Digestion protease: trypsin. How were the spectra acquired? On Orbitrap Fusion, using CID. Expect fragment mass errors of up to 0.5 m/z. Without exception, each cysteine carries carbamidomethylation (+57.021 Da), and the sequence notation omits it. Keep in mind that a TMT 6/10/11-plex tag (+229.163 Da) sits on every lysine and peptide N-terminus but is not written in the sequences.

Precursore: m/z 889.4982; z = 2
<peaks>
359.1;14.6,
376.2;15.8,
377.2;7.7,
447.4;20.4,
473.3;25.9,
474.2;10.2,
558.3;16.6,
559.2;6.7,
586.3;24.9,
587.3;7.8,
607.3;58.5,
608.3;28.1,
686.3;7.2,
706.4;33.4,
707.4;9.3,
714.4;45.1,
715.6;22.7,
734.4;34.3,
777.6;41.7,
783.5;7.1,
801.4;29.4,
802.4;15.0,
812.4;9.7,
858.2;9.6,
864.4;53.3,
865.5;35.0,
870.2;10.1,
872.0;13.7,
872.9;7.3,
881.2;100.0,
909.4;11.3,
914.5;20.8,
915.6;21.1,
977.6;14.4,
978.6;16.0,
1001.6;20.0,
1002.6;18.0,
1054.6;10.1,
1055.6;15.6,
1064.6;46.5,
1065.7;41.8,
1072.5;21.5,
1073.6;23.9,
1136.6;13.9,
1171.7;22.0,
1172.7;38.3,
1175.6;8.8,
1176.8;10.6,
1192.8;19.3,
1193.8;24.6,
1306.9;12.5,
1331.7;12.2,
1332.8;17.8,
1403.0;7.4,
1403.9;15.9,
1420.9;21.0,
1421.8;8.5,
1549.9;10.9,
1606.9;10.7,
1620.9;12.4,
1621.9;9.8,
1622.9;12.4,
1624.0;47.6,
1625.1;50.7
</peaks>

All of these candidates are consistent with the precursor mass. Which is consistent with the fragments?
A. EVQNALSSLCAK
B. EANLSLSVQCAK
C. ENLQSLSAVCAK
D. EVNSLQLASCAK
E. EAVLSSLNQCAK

Answer: C, ENLQSLSAVCAK. b and y ions matched: 9 for A, 7 for B, 20 for C, 7 for D and 8 for E.

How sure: confident
Ion assignments: 607.3 = y3, 864.4 = y6, 1064.6 = y8, 714.4 = b4, 777.6 = y5, 865.5 = y6 13C, 706.4 = y4, 801.4 = b5, 608.3 = y3 13C, 473.3 = b2, 586.3 = b3, 1171.7 = b9, 1072.5 = b8, 914.5 = b6, 447.4 = y2, 1001.6 = b7, 558.3 = a3, 376.2 = y1, 1055.6 = b8-NH3, 802.4 = b5 13C, 359.1 = b1, 977.6 = y7, 1331.7 = b10, 474.2 = b2 13C, 1054.6 = b8-H2O, 707.4 = y4 13C, 1175.6 = y9-NH3, 587.3 = b3 13C, 686.3 = a4, 783.5 = b5-H2O